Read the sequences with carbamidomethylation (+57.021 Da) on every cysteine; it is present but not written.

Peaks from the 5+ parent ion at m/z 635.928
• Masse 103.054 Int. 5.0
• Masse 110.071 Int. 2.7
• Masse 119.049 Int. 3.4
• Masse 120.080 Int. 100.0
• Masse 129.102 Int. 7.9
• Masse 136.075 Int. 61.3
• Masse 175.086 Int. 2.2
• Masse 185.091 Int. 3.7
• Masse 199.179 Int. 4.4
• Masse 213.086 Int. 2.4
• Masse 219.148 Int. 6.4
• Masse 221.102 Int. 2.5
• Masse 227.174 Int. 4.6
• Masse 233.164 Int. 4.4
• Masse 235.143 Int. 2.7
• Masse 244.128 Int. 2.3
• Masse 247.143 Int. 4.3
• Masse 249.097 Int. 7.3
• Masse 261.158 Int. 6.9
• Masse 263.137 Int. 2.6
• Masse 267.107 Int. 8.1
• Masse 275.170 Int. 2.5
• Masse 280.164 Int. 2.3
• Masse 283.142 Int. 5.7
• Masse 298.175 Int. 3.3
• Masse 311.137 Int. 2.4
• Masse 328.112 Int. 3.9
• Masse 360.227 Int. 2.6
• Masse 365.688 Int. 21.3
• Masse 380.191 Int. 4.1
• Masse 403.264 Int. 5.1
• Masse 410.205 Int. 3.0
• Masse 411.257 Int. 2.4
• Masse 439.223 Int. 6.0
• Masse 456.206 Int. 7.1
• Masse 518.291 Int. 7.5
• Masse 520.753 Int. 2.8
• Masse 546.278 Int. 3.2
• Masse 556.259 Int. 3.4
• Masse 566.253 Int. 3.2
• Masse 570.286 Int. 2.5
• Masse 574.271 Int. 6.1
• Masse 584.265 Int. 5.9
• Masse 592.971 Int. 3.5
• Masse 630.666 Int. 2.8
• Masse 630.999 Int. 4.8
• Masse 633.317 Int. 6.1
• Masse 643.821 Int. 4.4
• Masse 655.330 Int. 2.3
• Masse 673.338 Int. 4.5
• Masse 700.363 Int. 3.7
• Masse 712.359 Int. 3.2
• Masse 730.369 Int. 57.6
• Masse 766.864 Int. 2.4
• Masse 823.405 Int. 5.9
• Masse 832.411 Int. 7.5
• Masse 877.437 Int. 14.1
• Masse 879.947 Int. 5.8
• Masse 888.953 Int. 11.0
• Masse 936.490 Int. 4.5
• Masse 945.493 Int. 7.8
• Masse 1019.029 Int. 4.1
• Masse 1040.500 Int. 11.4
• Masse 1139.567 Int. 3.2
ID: EHIGHVWFTKDP(+15.99)SIILFVYFPDDKQK
Match confidence: 50%
Close rivals: EHIGHVW(+15.99)FTKDPSIILFVYFPDDKQK 20%
Precursor neutral mass: 3174.604 Da
Fragment matches for the leading candidate: imm(H) at 110.071 | imm(F) at 120.080 | y1-H2O at 129.102 | imm(Y) at 136.075 | internal PD-CO at 185.091 | internal II-CO at 199.179 | internal PD at 213.086 | internal FV-CO at 219.148 | internal II at 227.174 | internal LF-CO at 233.164 | internal VY-CO at 235.143 | y6+++ at 244.128 | internal FV at 247.143 | b2-H2O at 249.097 | internal LF at 261.158 | internal VY at 263.137 | b2 at 267.107 | y2 at 275.170 | internal YF-CO at 283.142 | internal YF at 311.137 | internal PDD at 328.112 | internal LFV at 360.227 | y6++ at 365.688 | b3 at 380.191 | y3 at 403.264 | internal FVY at 410.205 | y7++ at 439.223 | internal PDDK at 456.206 | y4 at 518.291 | y8++ at 520.753 | a5 at 546.278 | b5-H2O at 556.259 | y9++ at 570.286 | b5 at 574.271 | internal PDDKQ at 584.265 | b15+++ at 592.971 | b16+++ at 630.666 | b16+++ iso1 at 630.999 | y5 at 633.317 | y10++ at 643.821 | b6-H2O at 655.330 | b6 at 673.338 | y11++ at 700.363 | y6-H2O at 712.359 | y6 at 730.369 | b13-H2O++ at 766.864 | b14-H2O++ at 823.405 | b14++ at 832.411 | y7 at 877.437 | b15-H2O++ at 879.947 | b15++ at 888.953 | b16-H2O++ at 936.490 | b16++ at 945.493 | b17++ at 1019.029 | y8 at 1040.500 | y9 at 1139.567

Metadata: The sample under study is from Equus caballus. Experimental condition: material: pregnant mare serum gonadotropin product; product: company B. Enzyme: trypsin. Run on Q Exactive.